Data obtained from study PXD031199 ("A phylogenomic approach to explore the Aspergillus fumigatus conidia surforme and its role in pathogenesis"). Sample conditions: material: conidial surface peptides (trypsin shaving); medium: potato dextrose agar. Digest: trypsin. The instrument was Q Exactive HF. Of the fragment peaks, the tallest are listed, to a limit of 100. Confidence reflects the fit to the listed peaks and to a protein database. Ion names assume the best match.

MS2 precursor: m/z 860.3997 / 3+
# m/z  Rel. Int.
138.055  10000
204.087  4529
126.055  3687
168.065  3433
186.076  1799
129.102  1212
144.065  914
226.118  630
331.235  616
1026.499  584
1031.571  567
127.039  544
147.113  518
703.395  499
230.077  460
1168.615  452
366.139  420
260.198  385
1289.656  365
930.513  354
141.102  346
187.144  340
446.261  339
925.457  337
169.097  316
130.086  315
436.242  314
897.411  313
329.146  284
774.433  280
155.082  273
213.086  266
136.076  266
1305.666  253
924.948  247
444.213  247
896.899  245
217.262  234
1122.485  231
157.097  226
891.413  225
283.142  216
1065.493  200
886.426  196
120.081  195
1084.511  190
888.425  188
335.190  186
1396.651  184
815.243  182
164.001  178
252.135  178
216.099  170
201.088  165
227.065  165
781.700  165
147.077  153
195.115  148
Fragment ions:
- 138.055: HexNAc fragment oxonium
- 204.087: HexNAc oxonium
- 168.065: HexNAc-2H2O oxonium
- 186.076: HexNAc-H2O oxonium
- 129.102: y1-H2O
- 144.065: HexNAc fragment oxonium
- 331.235: y3
- 1026.499: Y1^2+
- 1031.571: y11
- 147.113: y1
- 703.395: y7
- 230.077: b2
- 1168.615: y12
- 366.139: HexHexNAc oxonium
- 260.198: y2
- 930.513: y10
- 446.261: y4
- 925.457: Y0^2+ M+1
- 130.086: y1-NH3
- 329.146: b3
- 774.433: y8
- 924.948: Y0^2+
- 157.097: GV internal
- 216.099: TN internal
Suggested sequence: DN[Glycan:HexNAc2Hex2]VTNHHTGVAGSLDAIK
Probability correct: 90%
Alternatives: n/a
Mods: an N-glycan of composition HexNAc2Hex2 on N2; Formula: C105H171N27O48; Precursor mass error: +0.1 ppm; Backbone bonds with an ion: 11 of 17; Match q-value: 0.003; Precursor neutral mass: 2578.177 Da